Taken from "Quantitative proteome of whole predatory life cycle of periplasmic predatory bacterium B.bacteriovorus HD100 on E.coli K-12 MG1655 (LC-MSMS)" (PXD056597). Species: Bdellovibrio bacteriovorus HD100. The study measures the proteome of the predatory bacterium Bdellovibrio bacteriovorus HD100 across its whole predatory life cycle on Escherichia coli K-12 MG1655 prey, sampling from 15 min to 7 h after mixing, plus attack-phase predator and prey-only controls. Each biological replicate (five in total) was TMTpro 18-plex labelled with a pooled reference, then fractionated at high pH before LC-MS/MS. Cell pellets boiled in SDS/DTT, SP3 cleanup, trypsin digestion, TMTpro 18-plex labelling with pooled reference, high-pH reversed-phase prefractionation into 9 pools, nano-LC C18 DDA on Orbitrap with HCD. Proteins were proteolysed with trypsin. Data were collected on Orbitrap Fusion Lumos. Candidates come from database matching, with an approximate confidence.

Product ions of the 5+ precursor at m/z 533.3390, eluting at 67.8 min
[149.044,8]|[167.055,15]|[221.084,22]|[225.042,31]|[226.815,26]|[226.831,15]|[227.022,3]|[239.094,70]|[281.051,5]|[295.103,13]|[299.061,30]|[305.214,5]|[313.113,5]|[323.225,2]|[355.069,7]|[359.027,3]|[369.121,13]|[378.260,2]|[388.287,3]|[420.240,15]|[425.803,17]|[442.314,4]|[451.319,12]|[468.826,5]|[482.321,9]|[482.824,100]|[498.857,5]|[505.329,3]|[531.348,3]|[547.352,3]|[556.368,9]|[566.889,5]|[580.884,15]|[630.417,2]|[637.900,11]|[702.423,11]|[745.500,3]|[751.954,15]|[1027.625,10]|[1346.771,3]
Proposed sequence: [+304.2071]-IK[+304.2071]NPVVEYDLK[+304.2071]K[+304.2071] (confidence 0.99)
Formula: C99[13C]28H212N20[15N]8O31; Theoretical neutral mass: 2661.6575 Da; Intensity explained: 39%; Backbone bonds with an ion: 10 of 11; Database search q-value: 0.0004; Measured neutral mass: 2661.659 Da
Ions assigned:
tag ion 305.214
b2(2+) 425.803
y2(2+) 442.314
y1 451.319
b3(2+) 482.824
y3(2+) 498.857
b4(2+) 531.348
y4(2+) 556.368
b5(2+) 580.884
b6(2+) 630.417
y5(2+) 637.900
y6(2+) 702.423
y7(2+) 751.954